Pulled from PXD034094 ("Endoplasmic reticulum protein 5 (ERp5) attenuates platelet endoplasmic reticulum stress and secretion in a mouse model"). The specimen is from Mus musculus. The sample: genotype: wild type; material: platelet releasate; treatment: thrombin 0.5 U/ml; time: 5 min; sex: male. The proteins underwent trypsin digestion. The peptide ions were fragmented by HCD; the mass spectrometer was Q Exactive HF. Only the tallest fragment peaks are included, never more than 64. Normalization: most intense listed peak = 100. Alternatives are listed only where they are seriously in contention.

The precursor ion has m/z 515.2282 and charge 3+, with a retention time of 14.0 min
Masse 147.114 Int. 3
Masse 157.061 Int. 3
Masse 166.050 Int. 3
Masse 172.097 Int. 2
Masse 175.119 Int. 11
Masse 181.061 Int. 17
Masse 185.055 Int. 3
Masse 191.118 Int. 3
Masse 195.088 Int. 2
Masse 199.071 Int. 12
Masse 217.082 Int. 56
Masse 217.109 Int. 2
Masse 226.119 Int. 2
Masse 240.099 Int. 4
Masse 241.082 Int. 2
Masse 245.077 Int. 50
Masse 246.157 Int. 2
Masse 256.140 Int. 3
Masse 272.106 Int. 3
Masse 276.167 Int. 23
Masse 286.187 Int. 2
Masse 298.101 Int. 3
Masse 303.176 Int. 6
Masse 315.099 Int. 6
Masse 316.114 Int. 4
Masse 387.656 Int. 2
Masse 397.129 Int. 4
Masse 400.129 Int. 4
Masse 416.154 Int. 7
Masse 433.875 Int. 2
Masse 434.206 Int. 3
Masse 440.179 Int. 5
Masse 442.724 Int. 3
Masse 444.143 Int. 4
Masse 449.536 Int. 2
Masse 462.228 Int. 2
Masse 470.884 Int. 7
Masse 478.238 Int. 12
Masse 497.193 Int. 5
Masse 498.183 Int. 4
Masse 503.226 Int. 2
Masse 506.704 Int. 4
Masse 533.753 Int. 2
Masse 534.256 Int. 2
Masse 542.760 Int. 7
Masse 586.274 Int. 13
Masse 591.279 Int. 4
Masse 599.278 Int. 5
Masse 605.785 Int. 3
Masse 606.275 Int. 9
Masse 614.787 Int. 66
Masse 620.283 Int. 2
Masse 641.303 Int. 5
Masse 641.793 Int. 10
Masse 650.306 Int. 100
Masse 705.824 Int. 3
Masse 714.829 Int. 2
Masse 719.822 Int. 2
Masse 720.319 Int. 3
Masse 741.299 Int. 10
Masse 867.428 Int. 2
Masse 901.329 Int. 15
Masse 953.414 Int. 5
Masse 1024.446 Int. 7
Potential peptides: {"DEAGSEAHREGETR": "99%"}
Mods: none
Theoretical neutral mass: 1542.6659 Da
Intensity explained: 69%
Peptide ends: one end was not made by the enzyme
Ion assignments:
y1 175.12
y2 276.17
y4 462.23
y5 591.28
y7^2 442.72
y8^2 478.24
y9^2 542.76
y10^2 586.27
y11^2 614.79
y12^2 650.31
y12^3 433.88
y13^2 714.83
b2 245.08
b3 316.11
b9 953.41
y7-NH3^2 434.21
y9-H2O^2 533.75
y11-H2O^2 605.79
y11-NH3^2 606.28
y12-H2O^2 641.30
y12-NH3^2 641.79
y13-H2O^2 705.82
b3-H2O 298.10
a2 217.08
y9-H2O^2+i 534.26